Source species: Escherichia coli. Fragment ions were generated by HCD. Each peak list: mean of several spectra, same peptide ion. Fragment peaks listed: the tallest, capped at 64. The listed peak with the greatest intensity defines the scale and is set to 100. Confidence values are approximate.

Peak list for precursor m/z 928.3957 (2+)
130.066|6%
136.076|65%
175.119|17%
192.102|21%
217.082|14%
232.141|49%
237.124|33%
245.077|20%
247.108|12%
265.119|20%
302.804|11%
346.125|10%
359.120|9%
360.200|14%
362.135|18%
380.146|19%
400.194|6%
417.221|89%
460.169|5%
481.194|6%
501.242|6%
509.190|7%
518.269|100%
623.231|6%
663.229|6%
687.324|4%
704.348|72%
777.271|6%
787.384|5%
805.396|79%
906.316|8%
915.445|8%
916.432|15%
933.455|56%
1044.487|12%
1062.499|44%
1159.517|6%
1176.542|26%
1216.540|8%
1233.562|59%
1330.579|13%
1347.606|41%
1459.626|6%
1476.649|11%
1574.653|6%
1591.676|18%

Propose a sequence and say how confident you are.
1. YTDENGNEQTWTGQGR | 99%

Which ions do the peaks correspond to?
imm(Y) 136.076, y1 175.119, internal-TD 217.082, y2 232.141, a2 237.124, internal-DE 245.077, b2-H2O 247.108, b2 265.119, internal-TDE 346.125, internal-DEN 359.120, y3 360.200, b3-H2O 362.135, b3 380.146, y4-NH3 400.194, y4 417.221, internal-TDEN 460.169, a4 481.194, y5-NH3 501.242, b4 509.190, y5 518.269, b5 623.231, b6-NH3 663.229, y6-NH3 687.324, y6 704.348, b7-NH3 777.271, y7-H2O 787.384, y7 805.396, b8-NH3 906.316, y8-H2O 915.445, y8-NH3 916.432, y8 933.455, y9-H2O 1044.487, y9 1062.499, y10-NH3 1159.517, y10 1176.542, y11-NH3 1216.540, y11 1233.562, y12-NH3 1330.579, y12 1347.606, y13-NH3 1459.626, y13 1476.649, y14-NH3 1574.653, y14 1591.676

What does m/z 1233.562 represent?
At m/z 1233.562 the ion is y11, which denotes the last 11 residues (GNEQTWTGQGR), charge 1+.

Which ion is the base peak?
Identity of m/z 518.269: y5 - the last 5 residues (TGQGR), charge 1+.

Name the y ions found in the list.
y1, y2, y3, y4, y5, y6, y7, y8, y9, y10, y11, y12, y13 and y14.